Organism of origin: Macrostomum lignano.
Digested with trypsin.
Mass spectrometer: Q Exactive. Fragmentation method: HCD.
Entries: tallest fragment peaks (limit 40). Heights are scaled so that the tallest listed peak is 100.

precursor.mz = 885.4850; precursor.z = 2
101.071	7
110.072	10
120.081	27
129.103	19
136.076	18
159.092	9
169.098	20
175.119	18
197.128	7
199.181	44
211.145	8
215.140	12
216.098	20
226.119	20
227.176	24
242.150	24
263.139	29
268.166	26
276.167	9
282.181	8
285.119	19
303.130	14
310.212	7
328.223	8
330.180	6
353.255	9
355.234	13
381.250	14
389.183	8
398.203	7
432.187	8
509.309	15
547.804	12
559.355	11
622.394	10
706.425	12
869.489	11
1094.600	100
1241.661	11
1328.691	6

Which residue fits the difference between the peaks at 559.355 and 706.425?
A gap of 147.070 fits phenylalanine (F), residue mass 147.068.

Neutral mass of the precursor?
The m/z less the proton mass (1.00728), all multiplied by 2, is 1768.955 Da.

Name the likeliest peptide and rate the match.
1. ILTNSFPQYFALVTR [secure, 99%]

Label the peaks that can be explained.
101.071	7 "imm Q"
110.072	10 "?"
120.081	27 "imm F"
129.103	19 "?"
136.076	18 "imm Y"
159.092	9 "?"
169.098	20 "?"
175.119	18 "y1"
197.128	7 "internal-LT-H2O"
199.181	44 "a2"
211.145	8 "?"
215.140	12 "internal-LT"
216.098	20 "internal-TN"
226.119	20 "internal-PQ"
227.176	24 "b2"
242.150	24 "?"
263.139	29 "?"
268.166	26 "?"
276.167	9 "y2"
282.181	8 "?"
285.119	19 "internal-TNS-H2O"
303.130	14 "internal-TNS"
310.212	7 "b3-H2O"
328.223	8 "b3"
330.180	6 "?"
353.255	9 "?"
355.234	13 "?"
381.250	14 "?"
389.183	8 "internal-PQY"
398.203	7 "?"
432.187	8 "?"
509.309	15 "?"
547.804	12 "y9^2+"
559.355	11 "y5"
622.394	10 "?"
706.425	12 "y6"
869.489	11 "y7"
1094.600	100 "y9"
1241.661	11 "y10"
1328.691	6 "y11"